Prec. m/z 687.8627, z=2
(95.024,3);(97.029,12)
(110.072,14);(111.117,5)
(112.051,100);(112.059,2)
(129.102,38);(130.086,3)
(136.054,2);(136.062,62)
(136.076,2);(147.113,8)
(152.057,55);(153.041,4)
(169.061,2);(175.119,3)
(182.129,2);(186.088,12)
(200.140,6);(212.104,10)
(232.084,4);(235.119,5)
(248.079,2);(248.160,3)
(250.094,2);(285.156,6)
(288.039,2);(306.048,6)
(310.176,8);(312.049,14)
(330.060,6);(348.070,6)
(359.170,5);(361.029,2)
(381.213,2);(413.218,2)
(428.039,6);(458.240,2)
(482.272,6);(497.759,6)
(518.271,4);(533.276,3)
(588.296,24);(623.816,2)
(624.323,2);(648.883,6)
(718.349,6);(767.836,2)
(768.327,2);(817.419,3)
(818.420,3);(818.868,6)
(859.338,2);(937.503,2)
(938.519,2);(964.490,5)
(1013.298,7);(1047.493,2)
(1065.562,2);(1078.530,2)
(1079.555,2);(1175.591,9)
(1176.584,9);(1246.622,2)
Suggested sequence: KAPNFVAEHAYK - near certain, 99%
PTMs: none
Chemical formula: C64H95N17O17
Explained intensity: 31%
Bonds covered: 10 of 11
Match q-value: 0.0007
Observed mass: 1373.711 Da
Residues whose order the peaks leave open: A7-E8
Ion assignments: 110.072: immonium H | 129.102: y1-H2O | 130.086: y1-NH3 | 136.076: immonium Y | 147.113: y1 | 182.129: b2-H2O | 200.140: b2 | 310.176: y2 | 359.170: PNF internal | 381.213: y3 | 458.240: PNFV internal | 497.759: b9^2 | 518.271: y4 | 533.276: b10^2 | 588.296: y10^2 | 623.816: y11^2 | 624.323: y11^2 isotope | 718.349: y6 | 817.419: y7 | 818.420: y7 isotope | 964.490: y8 | 1078.530: y9 | 1175.591: y10 | 1176.584: y10 isotope | 1246.622: y11

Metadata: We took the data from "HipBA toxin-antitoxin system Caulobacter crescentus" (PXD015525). Sample organism: Caulobacter vibrioides NA1000. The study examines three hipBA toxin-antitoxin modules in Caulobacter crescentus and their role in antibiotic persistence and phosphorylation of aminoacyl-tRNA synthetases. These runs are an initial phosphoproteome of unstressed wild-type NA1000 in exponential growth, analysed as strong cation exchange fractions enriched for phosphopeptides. Conditions of this sample: strain: NA1000; material: cells; genotype: wild type; time: exponential phase; medium: PYE; extract: SCX fraction, IMAC phosphopeptide enrichment. Enzyme: trypsin. Instrument used: Q Exactive. Fragmentation used: HCD.